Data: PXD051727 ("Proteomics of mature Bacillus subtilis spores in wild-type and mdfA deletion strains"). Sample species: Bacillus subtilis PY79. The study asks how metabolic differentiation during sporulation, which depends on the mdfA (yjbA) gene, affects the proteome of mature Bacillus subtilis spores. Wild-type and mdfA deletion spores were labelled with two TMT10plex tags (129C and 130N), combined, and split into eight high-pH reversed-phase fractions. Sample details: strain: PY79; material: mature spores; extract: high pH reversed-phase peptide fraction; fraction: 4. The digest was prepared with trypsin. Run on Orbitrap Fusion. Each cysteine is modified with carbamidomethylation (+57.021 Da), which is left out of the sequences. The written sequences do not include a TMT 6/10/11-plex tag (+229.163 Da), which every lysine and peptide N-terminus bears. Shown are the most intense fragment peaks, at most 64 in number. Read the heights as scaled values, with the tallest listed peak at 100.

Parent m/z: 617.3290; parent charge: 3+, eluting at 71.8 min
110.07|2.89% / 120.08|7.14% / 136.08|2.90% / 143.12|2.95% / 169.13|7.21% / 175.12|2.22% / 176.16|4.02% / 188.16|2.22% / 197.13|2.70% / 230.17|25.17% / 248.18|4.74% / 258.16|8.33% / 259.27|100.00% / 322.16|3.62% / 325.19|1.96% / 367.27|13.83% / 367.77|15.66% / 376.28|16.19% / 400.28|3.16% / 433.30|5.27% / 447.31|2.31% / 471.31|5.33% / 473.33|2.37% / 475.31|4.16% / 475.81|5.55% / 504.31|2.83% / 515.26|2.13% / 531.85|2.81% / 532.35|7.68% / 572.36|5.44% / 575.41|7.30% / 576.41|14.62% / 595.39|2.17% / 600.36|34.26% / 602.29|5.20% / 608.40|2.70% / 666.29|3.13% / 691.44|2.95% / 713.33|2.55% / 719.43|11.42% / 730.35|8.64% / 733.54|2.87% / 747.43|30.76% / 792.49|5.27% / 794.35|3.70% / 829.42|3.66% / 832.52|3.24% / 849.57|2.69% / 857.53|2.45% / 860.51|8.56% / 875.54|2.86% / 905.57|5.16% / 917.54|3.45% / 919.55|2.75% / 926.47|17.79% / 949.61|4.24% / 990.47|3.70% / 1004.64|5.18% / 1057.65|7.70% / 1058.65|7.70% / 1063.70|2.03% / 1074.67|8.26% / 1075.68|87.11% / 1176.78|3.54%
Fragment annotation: 120.08 immonium F, 175.12 y1, 230.17 intact tag, 258.16 y2-CH4SO, 322.16 y2, 400.28 b2, 471.31 b3, 515.26 y5-CH4SO, 572.36 a4, 600.36 b4, 602.29 y6-CH4SO, 666.29 y6, 719.43 a5, 730.35 y7-CH4SO, 747.43 b5, 794.35 y7, 829.42 y8-CH4SO, 832.52 a6, 860.51 b6, 926.47 y9-CH4SO, 990.47 y9
Peptide matches:
- GLAEFIPVQSAADM(+15.99)R | 99%
Modified residues: oxidation on M14
Formula: C78[13C]4H133N20[15N]O25S
Calculated mass: 1848.9607 Da
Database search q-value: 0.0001
Source protein: Coenzyme A biosynthesis bifunctional protein CoaBC (coaBC, O35033)
Taxon: Bacillus subtilis
Observed mass: 1848.965 Da
Residues whose order the peaks leave open: G1-L2, P7-V8, S10-D13